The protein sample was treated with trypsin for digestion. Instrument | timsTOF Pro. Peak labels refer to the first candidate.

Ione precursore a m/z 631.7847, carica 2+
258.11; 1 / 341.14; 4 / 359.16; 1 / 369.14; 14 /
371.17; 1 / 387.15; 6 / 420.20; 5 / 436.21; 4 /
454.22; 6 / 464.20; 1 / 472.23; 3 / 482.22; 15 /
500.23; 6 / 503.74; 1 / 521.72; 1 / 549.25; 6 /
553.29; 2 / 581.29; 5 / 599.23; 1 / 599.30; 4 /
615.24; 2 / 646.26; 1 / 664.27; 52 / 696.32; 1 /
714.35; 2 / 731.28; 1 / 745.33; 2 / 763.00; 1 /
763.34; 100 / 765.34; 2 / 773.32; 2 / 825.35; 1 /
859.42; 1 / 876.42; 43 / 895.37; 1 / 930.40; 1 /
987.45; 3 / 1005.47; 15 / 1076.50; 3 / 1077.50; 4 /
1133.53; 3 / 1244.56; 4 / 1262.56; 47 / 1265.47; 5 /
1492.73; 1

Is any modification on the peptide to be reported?
No.

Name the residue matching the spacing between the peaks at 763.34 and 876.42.
A residue mass of 113.08, that of leucine or isoleucine (L/I), matches the observed gap of 113.08.

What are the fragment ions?
y4 420.20, y5 549.25, y6 664.27, y7 763.34, y8 876.42, y9 1005.47, y10 1076.50, y11 1133.53, b3 258.11, b4 387.15, b5 500.23, b6 599.30, b9 930.40, y6-H2O 646.26, y7-H2O 745.33, y9-H2O 987.45, b4-H2O 369.14, b5-H2O 482.22, b6-H2O 581.29, b7-H2O 696.32, b8-H2O 825.35, a4 359.16, prec 1262.56, y10 isotope 1077.50

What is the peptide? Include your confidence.
EGAEIVDESGEK
ID confidence: high, 99%